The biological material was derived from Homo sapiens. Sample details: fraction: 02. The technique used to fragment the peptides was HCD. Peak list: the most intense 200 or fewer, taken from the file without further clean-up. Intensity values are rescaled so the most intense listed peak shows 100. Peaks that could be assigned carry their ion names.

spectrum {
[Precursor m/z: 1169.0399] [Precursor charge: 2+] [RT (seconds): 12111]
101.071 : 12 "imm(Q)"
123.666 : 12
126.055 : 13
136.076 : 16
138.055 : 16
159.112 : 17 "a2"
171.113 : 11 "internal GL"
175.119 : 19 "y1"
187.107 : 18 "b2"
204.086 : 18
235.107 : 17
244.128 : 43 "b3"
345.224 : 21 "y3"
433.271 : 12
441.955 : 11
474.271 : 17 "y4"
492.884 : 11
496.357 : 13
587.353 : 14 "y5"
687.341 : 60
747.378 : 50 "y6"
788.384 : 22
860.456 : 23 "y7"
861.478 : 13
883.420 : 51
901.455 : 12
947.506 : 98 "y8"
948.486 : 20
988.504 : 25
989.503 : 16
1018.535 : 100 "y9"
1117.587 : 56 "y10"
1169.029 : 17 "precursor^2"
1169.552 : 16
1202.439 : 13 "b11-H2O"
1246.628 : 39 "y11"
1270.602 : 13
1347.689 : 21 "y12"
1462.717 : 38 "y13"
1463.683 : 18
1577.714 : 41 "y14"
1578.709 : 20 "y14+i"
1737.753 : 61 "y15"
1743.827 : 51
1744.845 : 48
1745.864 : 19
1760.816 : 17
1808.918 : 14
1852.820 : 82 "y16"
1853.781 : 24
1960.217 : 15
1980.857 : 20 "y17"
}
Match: SVGLQDC(cam)DDTEVASLC(cam)LEGIR (prob. 0.99)
Modified residues: carbamidomethylation on C7 and carbamidomethylation on C16
Molecular formula: C94H157N27O38S2
Error: +1.2 ppm
Explained intensity: 59%
Species: Homo sapiens
Measured neutral mass: 2336.065 Da
Order not shown by the fragments: S1-V2, G19-I20